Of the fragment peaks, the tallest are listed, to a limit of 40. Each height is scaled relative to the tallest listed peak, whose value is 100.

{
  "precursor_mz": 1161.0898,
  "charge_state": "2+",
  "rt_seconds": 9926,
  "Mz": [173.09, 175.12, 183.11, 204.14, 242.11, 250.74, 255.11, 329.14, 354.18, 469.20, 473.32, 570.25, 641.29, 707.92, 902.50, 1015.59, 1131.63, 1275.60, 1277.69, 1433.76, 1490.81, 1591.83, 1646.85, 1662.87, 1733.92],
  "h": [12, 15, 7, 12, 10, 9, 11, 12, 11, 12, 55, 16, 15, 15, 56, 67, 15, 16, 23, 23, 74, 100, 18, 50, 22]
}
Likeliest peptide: GTGGVDTAATGGVFDISNLDRLGK
Chance of being right: 90%
Next best: none found
Modifications: none | Chemical formula: C98H161N29O36 | Calculated mass: 2320.1659 Da | Precursor mass error: -0.4 ppm | Bond coverage: 10 of 23 | Protein match: Creatine kinase U-type, mitochondrial (CKMT1A, P12532) | Position in protein: 354-377 | Taxon: Homo sapiens | Stretches of unproven order: G1-T7, G12-V13, F14-D15, S17-D20, R21-L22, G23-K24
Matched peaks: {"y15": 1591.83, "y14": 1490.81, "y9": 1015.59, "y8": 902.50, "y4": 473.32, "y16": 1662.87, "y13": 1433.76, "y11": 1277.69, "y17": 1733.92, "b7-H2O": 570.25, "b8-H2O": 641.29, "b6-H2O": 469.20, "y2": 204.14, "int(TA)": 173.09, "b4-H2O": 255.11, "b5-H2O": 354.18}

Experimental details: The sample was taken from Homo sapiens. Recorded for this sample: material: colon mucosa biopsy; clinical group: rheumatoid arthritis, gastrointestinal healthy; method: label-free LC-MS/MS, Q Exactive Plus, positive DDA. Cleaved with trypsin. Acquired with HCD fragmentation.